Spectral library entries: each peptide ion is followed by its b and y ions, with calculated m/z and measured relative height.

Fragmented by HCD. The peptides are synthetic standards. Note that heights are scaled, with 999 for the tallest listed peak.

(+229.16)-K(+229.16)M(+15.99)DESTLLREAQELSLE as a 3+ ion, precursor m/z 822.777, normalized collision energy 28
148.060 : 500 (y1)
261.145 : 999 (y2)
348.177 : 250 (y3)
425.249 : 999 (b3++)
1003.535 : 500 (b13++)
1060.077 : 750 (b14++)
1103.593 : 750 (b15++)

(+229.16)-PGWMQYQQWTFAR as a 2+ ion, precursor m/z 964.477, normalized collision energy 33
175.119 : 999 (y1)
246.156 : 180 (y2)
384.244 : 519 (b2)
393.224 : 200 (y3)
494.272 : 300 (y4)
570.324 : 789 (b3)
680.352 : 240 (y5)
701.364 : 579 (b4)
808.410 : 180 (y6)
829.423 : 699 (b5)
936.469 : 390 (y7)
992.486 : 390 (b6)
1099.532 : 260 (y8)
1120.545 : 290 (b7)
1227.591 : 230 (y9)
1248.603 : 350 (b8)
1358.631 : 320 (y10)
1544.710 : 100 (y11)
1753.836 : 80 (b12)

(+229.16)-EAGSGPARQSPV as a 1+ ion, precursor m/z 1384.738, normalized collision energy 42
215.139 : 370 (y2)
359.213 : 999 (b1)
430.250 : 460 (b2)
487.271 : 759 (b3)
574.303 : 719 (b4)
631.325 : 939 (b5)
728.378 : 220 (b6)
799.415 : 270 (b7)
811.442 : 170 (y8)
955.516 : 490 (b8)
1026.533 : 260 (y11)

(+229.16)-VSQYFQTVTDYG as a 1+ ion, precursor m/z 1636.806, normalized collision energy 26
329.239 : 60 (b1)
416.271 : 40 (b2)
544.329 : 130 (b3)
707.393 : 270 (b4)
854.461 : 340 (b5)
982.520 : 529 (b6)
1083.567 : 529 (b7)
1093.484 : 10 (y9)
1182.636 : 769 (b8)
1283.683 : 340 (b9)
1308.574 : 30 (y11)
1398.710 : 999 (b10)
1561.774 : 470 (b11)

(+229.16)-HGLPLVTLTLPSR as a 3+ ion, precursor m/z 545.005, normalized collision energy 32
175.119 : 50 (y1)
269.171 : 100 (b3++)
317.697 : 310 (b4++)
359.204 : 290 (y3)
367.229 : 40 (b1)
374.239 : 380 (b5++)
423.774 : 120 (b6++)
424.251 : 100 (b2)
472.288 : 210 (y4)
474.297 : 130 (b7++)
530.839 : 10 (b8++)
537.335 : 999 (b3)
548.840 : 20 (y10++)
573.336 : 759 (y5)
581.363 : 20 (b9++)
634.387 : 20 (b4)
686.420 : 290 (y6)
747.471 : 380 (b5)
787.467 : 629 (y7)
846.540 : 150 (b6)
886.536 : 210 (y8)
947.588 : 40 (b7)
999.620 : 40 (y9)
1096.672 : 20 (y10)